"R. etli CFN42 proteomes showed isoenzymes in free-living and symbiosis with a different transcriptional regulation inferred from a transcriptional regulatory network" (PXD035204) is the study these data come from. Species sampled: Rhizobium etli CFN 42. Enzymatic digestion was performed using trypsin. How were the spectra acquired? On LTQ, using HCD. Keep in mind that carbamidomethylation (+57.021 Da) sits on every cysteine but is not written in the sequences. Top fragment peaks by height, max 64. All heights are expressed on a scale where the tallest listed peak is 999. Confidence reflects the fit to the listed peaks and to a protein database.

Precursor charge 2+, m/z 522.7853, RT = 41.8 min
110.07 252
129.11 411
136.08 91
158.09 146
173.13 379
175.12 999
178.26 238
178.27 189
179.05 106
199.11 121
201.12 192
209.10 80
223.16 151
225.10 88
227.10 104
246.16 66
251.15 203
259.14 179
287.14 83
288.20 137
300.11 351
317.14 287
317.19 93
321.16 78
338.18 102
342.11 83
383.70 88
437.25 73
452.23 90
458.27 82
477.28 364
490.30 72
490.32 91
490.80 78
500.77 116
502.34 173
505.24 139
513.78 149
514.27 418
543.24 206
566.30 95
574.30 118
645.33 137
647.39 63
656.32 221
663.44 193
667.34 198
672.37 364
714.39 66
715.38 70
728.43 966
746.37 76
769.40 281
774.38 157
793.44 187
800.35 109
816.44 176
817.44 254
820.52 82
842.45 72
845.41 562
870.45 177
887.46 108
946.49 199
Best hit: CRPELITR, 95%
Modifications: only the fixed ones; Elemental formula: C43H77N15O13S; Theoretical neutral mass: 1043.5546 Da; Precursor mass error: +1.4 ppm; Cleavages seen: 5 of 7; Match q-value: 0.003; Taxon: Rhizobium etli; Observed mass: 1043.556 Da; Peptide ends: one end was not made by the enzyme; Stretches of unproven order: C1-R2, P3-E4
Peak labels: 158.09 [y1-NH3] | 175.12 [y1] | 259.14 [y2-NH3] | 300.11 [b2-NH3] | 317.14 [b2] | 502.34 [y4] | 513.78 [precursor-H2O 2+] | 514.27 [precursor-NH3 2+] | 543.24 [b4] | 656.32 [b5] | 728.43 [y6] | 769.40 [b6] | 842.45 [a7] | 870.45 [b7]